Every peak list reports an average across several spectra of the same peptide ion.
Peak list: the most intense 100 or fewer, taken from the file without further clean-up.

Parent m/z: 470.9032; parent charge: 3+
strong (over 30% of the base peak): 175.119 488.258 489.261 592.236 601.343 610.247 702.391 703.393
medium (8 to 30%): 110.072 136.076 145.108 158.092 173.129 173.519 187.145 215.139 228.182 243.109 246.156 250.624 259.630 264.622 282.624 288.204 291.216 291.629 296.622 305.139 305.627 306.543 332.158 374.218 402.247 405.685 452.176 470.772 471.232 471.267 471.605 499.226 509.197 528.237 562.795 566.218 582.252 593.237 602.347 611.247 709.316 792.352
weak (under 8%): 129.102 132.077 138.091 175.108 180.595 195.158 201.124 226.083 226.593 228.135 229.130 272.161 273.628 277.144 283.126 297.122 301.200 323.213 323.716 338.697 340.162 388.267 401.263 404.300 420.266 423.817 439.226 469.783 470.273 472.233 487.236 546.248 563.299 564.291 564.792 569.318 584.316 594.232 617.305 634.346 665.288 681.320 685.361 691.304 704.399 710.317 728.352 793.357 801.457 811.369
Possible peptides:
1) [iTRAQ4plex]-C[Carbamidomethyl]M[Oxidation]GTVTLNQAR (99%)
Mods: an iTRAQ 4-plex tag on the N-terminus, carbamidomethylation on C1 and oxidation on M2; Molecular formula: C53[13C]3H99N18[15N]O19S2; Theoretical neutral mass: 1409.6877 Da
Fragment matches: {"145.108": "cleaved tag", "158.092": "y1-NH3", "173.129": "internal TV-CO", "175.119": "y1", "187.145": "internal TL-CO", "201.124": "internal TV", "215.139": "internal TL", "228.135": "internal LN", "229.130": "y2-NH3", "243.109": "internal NQ", "246.156": "y2", "277.144": "a1", "305.139": "b1", "374.218": "y3", "452.176": "b2", "488.258": "y4", "489.261": "y4 M+1", "509.197": "b3", "546.248": "b4-CH4SO", "582.252": "a4", "584.316": "y5-NH3", "592.236": "b4-H2O", "593.237": "b4-H2O M+1", "594.232": "b4-H2O M+2", "601.343": "y5", "602.347": "y5 M+1", "610.247": "b4", "611.247": "b4 M+1", "681.320": "a5", "685.361": "y6-NH3", "691.304": "b5-H2O", "702.391": "y6", "703.393": "y6 M+1", "704.399": "y6 M+2", "709.316": "b5", "710.317": "b5 M+1", "792.352": "b6-H2O", "793.357": "b6-H2O M+1", "801.457": "y7"}

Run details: Sampled organism(s): Plasmodium falciparum. Fragmented by HCD.